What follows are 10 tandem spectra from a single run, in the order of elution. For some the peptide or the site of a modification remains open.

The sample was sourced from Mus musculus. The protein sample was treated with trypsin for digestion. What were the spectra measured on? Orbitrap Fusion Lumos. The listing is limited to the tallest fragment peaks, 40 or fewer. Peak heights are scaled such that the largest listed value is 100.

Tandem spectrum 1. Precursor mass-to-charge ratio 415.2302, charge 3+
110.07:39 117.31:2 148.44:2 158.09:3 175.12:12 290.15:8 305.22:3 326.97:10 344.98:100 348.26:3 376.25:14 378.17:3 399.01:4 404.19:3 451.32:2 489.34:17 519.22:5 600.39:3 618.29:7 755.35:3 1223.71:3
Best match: no peptide assigned

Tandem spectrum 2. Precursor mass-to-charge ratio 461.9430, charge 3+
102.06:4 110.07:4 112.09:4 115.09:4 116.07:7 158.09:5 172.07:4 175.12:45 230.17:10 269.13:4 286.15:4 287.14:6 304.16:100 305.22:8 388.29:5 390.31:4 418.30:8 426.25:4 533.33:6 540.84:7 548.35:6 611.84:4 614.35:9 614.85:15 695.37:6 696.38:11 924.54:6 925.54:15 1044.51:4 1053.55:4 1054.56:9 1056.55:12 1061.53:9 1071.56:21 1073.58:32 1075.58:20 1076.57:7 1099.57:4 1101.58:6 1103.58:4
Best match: not identified

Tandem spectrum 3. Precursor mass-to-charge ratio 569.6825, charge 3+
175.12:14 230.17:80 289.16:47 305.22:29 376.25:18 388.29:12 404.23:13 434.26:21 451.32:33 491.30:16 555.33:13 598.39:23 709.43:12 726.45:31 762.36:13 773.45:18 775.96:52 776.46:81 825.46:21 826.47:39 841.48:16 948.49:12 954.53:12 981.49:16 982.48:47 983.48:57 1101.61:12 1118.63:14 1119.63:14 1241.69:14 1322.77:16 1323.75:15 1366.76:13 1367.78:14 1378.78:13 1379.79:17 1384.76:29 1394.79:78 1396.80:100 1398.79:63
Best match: none found

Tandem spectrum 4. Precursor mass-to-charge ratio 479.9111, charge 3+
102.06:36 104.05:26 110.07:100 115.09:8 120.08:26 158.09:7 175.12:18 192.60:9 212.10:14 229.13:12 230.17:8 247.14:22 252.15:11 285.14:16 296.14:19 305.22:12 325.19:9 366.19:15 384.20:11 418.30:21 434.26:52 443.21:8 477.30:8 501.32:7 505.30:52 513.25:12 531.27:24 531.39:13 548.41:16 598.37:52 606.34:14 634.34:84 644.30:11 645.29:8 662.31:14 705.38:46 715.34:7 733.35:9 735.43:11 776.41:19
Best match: (+304.21)-ESPSASSSPER
Conf.: moderate, 75%
Runners-up: none
Ion assignments: 434.26 b1 | 705.38 b4 | 102.06 imm E | 776.41 b5 | 175.12 y1 | 662.31 y6 | 305.22 tag ion | 644.30 y6-H2O | 733.35 y7 | 645.29 y6-NH3 | 715.34 y7-H2O | 158.09 y1-NH3

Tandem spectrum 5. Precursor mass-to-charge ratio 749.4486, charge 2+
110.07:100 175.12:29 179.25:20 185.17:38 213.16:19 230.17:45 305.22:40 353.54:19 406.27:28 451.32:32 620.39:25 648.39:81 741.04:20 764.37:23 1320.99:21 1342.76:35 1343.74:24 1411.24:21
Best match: no peptide assigned

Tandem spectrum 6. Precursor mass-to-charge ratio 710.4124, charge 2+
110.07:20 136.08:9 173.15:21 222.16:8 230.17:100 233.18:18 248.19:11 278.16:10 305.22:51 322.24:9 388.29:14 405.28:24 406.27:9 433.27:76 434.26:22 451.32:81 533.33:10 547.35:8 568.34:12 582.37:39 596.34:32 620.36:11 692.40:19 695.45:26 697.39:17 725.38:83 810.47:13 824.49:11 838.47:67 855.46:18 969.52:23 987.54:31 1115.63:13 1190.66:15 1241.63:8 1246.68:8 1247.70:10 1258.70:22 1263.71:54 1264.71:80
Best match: (+304.21)-FSADLMK(+304.21)
Conf.: moderate, 65%
Runners-up: none
Ion assignments: 725.38 b4 | 451.32 y1 | 838.47 b5 | 305.22 tag ion | 582.37 y2 | 695.45 y3 | 969.52 b6 | 697.39 a4 | 810.47 y4

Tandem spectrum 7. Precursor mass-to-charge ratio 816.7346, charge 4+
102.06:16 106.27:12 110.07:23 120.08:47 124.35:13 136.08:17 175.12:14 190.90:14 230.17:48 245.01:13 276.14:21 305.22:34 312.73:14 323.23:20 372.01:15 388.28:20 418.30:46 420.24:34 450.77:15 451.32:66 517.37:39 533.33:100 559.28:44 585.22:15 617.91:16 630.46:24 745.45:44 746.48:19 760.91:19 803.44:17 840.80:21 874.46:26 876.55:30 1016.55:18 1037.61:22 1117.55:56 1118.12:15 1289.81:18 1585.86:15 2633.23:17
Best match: not identified

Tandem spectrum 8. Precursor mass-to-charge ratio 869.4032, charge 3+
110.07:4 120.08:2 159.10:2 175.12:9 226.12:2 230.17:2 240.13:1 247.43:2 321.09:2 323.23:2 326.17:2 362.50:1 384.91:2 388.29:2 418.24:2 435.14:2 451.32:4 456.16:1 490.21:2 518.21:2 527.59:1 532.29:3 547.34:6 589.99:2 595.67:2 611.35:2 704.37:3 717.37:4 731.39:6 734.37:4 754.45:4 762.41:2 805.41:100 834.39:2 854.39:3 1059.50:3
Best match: unidentified

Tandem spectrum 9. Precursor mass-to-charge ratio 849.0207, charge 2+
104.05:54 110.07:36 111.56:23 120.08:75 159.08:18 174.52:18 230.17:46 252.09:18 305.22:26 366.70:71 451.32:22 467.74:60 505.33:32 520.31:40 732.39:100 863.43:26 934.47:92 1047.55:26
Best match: no confident match

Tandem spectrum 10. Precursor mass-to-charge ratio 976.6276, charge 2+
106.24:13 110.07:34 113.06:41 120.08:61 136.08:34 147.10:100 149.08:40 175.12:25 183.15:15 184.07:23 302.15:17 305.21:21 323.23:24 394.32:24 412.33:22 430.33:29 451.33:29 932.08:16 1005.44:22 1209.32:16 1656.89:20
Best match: unknown